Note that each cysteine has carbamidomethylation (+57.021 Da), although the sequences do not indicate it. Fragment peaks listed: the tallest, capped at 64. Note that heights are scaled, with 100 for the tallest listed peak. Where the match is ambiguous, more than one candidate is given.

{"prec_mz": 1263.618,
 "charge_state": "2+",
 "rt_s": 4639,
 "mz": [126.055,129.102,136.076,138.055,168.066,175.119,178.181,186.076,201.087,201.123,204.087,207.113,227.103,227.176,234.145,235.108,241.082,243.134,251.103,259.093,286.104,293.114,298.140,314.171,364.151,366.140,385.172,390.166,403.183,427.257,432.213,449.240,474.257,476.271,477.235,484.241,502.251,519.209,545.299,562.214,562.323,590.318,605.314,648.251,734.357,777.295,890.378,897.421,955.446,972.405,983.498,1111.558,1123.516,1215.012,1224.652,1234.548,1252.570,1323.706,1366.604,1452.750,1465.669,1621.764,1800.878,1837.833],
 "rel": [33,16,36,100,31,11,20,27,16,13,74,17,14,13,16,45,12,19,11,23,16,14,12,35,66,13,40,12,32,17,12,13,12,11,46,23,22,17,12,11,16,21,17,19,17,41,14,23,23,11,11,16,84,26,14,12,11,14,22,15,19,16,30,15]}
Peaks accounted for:
234.145	y2
476.271	y4
605.314	y5
734.357	y6
897.421	y7
1123.516	y9
1252.570	y10
1366.604	y11
1465.669	y12
1621.764	y14
1837.833	y16
235.108	b2
364.151	b3
477.235	b4
590.318	b5
129.102	y1-H2O
1234.548	y10-H2O
207.113	a2
449.240	a4
562.323	a5
314.171	int(AEL)
390.166	int(PEY)
427.257	int(AELL)
519.209	int(Q(deam)PEY)
648.251	int(PEYEE)
777.295	int(PEYEEE)
136.076	imm(Y)
First choice: YAELLVSQ(deam)GVVNQ(deam)PEYEEEISK, more likely than not, 80%; or YAELLVSQ(deam)GVVN(deam)QPEYEEEISK, less likely, 15%
The peaks do not settle the modification site.
Measured neutral mass: 2525.221 Da

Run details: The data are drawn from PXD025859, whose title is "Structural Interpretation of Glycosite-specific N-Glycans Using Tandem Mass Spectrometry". Recorded for this sample: organism: Mus musculus; material: brain; treatment: sialidase. The enzyme used for digestion was trypsin. The measurements used Orbitrap Fusion Lumos as the mass spectrometer and HCD for fragmentation.